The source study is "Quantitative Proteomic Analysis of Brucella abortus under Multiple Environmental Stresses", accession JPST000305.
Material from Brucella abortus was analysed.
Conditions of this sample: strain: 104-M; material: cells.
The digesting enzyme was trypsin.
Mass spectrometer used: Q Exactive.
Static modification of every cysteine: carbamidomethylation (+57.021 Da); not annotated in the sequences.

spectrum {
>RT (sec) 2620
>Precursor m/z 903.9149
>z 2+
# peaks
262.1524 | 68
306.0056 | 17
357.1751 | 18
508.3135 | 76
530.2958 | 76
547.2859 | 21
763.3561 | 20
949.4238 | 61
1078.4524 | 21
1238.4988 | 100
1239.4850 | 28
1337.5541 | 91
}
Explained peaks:
262.1524,y2
357.1751,b4
547.2859,y5
763.3561,y7
949.4238,y9
1078.4524,y10
1238.4988,y11
1337.5541,y12
Candidates, best first:
1) EVAGIVCEGETDAVDSR [high]
Modifications: only the fixed ones
Elemental formula: C72H119N21O31S
Theoretical neutral mass: 1805.8102 Da
Mass error: +2.8 ppm
Explained intensity: 67%
Bond coverage: 8 of 16
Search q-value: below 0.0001
Protein's organism: Brucella abortus
Order not fixed by the main ion series: E1-G4, G9-E10, T11-D12, A13-D15, S16-R17